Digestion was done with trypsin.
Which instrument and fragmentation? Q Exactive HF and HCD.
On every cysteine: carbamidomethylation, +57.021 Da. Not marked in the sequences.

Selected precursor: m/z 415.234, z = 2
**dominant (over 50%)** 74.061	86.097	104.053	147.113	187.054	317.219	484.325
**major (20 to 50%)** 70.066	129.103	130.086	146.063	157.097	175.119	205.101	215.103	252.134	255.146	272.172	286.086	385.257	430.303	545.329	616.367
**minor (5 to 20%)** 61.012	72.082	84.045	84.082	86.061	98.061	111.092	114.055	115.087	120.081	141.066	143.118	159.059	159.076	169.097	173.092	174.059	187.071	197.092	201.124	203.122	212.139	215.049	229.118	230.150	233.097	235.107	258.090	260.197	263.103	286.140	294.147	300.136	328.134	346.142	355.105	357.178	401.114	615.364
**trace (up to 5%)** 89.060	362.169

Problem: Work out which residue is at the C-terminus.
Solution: R = arginine.

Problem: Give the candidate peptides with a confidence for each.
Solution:
1. (ac)-ATMVLPR (high, 99%)

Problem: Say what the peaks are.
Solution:
imm. P	70.07
imm. V	72.08
imm. T	74.06
a(1)	86.06
imm. L/I	86.10
imm. M	104.05
b(1)	114.06
y(1)	175.12
b(2)-H2O	197.09
b(2)	215.10
y(2)-NH3	255.15
y(2)	272.17
b(3)-H2O	328.13
b(3)	346.14
y(3)	385.26
y(4)	484.33
y(5)	615.36

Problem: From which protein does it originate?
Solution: Kinesin light chain (KLC2, A0ABI8ARX2), residues 2 to 8.

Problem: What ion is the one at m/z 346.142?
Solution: m/z 346.142 is b(3): the first 3 residues (ATM), charge 1+.

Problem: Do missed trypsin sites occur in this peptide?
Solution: No, none.

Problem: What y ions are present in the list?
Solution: y1, y2, y3, y4 and y5.